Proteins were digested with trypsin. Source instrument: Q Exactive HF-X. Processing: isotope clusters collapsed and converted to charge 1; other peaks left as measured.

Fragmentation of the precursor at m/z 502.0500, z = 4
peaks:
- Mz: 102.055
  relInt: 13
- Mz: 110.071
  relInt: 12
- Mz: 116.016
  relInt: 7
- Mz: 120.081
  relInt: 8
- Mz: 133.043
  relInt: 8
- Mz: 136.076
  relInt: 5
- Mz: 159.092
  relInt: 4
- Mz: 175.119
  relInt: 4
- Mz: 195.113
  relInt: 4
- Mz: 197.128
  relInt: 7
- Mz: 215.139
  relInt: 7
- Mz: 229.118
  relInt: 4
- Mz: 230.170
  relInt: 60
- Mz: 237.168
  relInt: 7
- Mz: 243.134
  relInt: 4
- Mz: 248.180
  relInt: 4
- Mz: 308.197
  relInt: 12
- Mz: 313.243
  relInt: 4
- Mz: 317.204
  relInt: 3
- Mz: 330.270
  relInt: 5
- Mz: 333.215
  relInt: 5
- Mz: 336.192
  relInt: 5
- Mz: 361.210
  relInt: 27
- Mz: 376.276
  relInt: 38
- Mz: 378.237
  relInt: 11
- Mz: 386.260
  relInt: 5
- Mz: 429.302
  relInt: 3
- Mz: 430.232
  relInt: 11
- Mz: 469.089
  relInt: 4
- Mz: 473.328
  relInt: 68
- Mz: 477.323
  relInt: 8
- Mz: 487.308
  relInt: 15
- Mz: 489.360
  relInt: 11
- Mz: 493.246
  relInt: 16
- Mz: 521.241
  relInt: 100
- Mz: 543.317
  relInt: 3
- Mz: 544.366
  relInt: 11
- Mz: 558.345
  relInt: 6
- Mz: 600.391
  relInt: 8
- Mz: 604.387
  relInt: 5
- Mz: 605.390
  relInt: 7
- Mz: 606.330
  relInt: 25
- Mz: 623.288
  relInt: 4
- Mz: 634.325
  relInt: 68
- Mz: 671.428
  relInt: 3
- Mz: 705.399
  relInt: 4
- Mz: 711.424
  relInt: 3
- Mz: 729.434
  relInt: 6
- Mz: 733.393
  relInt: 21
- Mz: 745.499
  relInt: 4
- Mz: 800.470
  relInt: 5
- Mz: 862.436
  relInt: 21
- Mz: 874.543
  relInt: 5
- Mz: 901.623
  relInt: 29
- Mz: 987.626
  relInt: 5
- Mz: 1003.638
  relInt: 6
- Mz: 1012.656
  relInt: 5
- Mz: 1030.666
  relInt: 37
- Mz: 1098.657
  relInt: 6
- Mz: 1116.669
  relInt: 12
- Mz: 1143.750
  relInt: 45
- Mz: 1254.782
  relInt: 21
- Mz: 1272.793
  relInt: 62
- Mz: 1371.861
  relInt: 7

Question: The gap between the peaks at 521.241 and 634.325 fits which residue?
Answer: Between the peaks lies a gap of 113.084, matching leucine or isoleucine (L/I), for which the residue mass is 113.084.

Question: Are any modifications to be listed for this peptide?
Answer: Yes, it is modified: a TMT 6/10/11-plex tag on the N-terminus, carbamidomethylation on C2, a TMT 6/10/11-plex tag on K8 and a TMT 6/10/11-plex tag on K11.

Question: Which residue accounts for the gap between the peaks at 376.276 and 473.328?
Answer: The gap comes to 97.052. The residue that fits is proline (P), residue mass 97.053.

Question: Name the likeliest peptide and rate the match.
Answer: [+229.1629]-MC[+57.0215]LVEIEK[+229.1629]APK[+229.1629]
ID confidence: 99%

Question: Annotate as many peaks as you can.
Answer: 102.055 (immonium E) | 133.043 (immonium C(cam)) | 215.139 (int. EI-CO) | 229.118 (int. VE) | 230.170 (whole tag) | 237.168 (y2(2+)) | 243.134 (int. EI) | 333.215 (a1) | 361.210 (b1) | 376.276 (y1) | 429.302 (int. K[+229.1629]A) | 473.328 (y2) | 487.308 (int. EK[+229.1629]) | 493.246 (a2) | 521.241 (b2) | 544.366 (y3) | 558.345 (int. EK[+229.1629]A) | 600.391 (int. IEK[+229.1629]) | 606.330 (a3) | 634.325 (b3) | 671.428 (int. IEK[+229.1629]A) | 705.399 (a4) | 729.434 (int. EIEK[+229.1629]) | 733.393 (b4) | 862.436 (b5) | 901.623 (y4) | 1012.656 (y5-H2O) | 1030.666 (y5) | 1143.750 (y6) | 1254.782 (y7-H2O) | 1272.793 (y7) | 1371.861 (y8)